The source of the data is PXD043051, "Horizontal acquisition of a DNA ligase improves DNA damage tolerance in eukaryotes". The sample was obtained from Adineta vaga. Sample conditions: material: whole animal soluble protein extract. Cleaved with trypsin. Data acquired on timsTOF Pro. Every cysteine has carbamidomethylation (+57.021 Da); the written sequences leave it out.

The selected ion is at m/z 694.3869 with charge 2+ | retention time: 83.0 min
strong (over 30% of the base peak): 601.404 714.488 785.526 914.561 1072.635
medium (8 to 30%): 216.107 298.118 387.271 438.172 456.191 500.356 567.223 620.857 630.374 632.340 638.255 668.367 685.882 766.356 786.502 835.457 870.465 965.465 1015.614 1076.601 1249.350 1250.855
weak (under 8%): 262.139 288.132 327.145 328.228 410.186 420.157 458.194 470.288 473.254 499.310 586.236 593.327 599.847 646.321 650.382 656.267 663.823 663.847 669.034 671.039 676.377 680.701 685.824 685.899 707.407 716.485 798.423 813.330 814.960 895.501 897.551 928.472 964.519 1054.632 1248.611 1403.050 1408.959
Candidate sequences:
1) EWGTEAITLLVR | 99%
Modifications: none; Monoisotopic mass: 1386.7507 Da; Precursor error: +6.1 ppm; Backbone bonds with an ion: 8 of 11; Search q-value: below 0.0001; Order not shown by the fragments: E1-W2, L10-R12
Interpreted peaks:
387.271  y(3)
500.356  y(4)
601.404  y(5)
714.488  y(6)
785.526  y(7)
914.561  y(8)
1015.614  y(9)
1072.635  y(10)
499.310  y(9)-H2O²⁺
1054.632  y(10)-H2O
620.857  y(11)-H2O²⁺
298.118  b(2)-H2O
456.191  b(4)-H2O
656.267  b(6)-H2O
288.132  a(2)